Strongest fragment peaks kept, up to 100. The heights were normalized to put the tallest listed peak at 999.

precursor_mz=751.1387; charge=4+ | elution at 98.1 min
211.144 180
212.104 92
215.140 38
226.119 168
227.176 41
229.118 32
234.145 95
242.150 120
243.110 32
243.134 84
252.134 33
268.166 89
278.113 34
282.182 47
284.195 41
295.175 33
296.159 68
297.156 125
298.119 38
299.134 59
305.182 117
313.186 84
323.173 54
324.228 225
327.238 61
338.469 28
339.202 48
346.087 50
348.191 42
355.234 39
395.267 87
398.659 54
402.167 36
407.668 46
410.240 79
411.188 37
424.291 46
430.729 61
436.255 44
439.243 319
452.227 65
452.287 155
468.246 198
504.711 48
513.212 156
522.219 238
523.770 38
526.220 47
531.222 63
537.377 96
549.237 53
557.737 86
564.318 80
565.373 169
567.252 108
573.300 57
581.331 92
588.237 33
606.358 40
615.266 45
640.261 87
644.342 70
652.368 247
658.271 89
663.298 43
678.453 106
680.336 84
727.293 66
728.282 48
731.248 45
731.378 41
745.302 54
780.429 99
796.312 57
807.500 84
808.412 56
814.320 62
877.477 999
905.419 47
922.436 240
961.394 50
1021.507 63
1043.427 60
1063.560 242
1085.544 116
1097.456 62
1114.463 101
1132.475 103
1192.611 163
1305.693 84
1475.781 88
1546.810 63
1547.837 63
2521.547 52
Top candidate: QAIDDDSSQTAPILAGLLEWPQALYASK
Estimated confidence: 0.99
Formula: C134H209N33O45; Monoisotopic mass: 3000.5080 Da; Explained intensity: 64%; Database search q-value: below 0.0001; Order taken from the database: Q1-I3, S8-A11, P12-L14, G16-L17, S27-K28
Ions assigned: 877.477 y8, 439.243 y8++, 652.368 y6, 1063.560 y9, 324.228 PIL internal, 468.246 y4, 211.144 PI internal, 565.373 PILAGL internal, 226.119 PQ internal, 1192.611 y10, 452.287 PILAG internal, 297.156 PQA internal, 242.150 LAG internal, 305.182 y3, 1132.475 b11, 1114.463 b11-H2O, 780.429 y7, 234.145 y2, 581.331 y5, 658.271 b6, 1475.781 y13, 395.267 APIL internal, 640.261 b6-H2O, 313.186 b3, 1305.693 y11, 243.134 LE internal, 410.240 PQAL internal, 644.342 y11-H2O++, 296.159 b3-NH3, 727.293 b7-H2O, 1546.810 y14, 814.320 b8-H2O, 430.729 y8-NH3++, 1043.427 b10-H2O, 745.302 b7, 346.087 DDD internal, 728.282 b7-NH3, 526.220 b5-NH3, 282.182 API internal, 348.191 ALY internal, 284.195 GLL internal, 227.176 IL internal, 355.234 ILAG internal, 523.770 y9-NH3++, 215.140 LE-CO internal, 411.188 b4-NH3, 295.175 b3-H2O, 229.118 ID internal

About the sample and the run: Digestion: trypsin. The peptide ions were fragmented by HCD.